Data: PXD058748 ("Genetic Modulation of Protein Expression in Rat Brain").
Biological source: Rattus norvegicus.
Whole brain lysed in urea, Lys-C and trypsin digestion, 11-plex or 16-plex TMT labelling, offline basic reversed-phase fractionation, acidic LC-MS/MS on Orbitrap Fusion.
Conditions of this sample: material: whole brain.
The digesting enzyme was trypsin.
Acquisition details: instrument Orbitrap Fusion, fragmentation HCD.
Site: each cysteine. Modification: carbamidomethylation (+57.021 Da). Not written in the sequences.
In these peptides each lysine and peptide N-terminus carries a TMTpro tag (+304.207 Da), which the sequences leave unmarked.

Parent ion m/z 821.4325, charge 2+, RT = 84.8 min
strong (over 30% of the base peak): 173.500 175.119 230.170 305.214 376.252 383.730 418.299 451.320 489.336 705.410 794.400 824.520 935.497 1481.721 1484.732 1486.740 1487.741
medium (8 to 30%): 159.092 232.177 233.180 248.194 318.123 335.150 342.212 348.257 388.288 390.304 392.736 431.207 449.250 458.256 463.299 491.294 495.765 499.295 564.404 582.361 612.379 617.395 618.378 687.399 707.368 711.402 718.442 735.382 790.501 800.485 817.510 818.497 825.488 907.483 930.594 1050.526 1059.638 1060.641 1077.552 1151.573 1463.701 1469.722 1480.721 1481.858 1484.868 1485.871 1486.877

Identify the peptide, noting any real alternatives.
WTDSITSVICR
Estimated probability: 0.99

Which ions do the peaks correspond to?
- 175.119: y1
- 335.150: y2
- 735.382: y6
- 935.497: y8
- 1050.526: y9
- 1151.573: y10
- 491.294: b1
- 707.368: b3
- 794.400: b4
- 907.483: b5
- 318.123: y2-NH3
- 431.207: y3-NH3
- 1077.552: b7-H2O
- 463.299: a1
- 159.092: immonium W
- 305.214: tag ion
Likely interfering peptide: ALQTVIEMK, 2+, precursor 821.00. Ions: y1 451.320, b2 489.336, y2 582.361, b3 617.395, y3 711.402, b4 718.442, b5 817.510, b6 930.594, b7 1059.638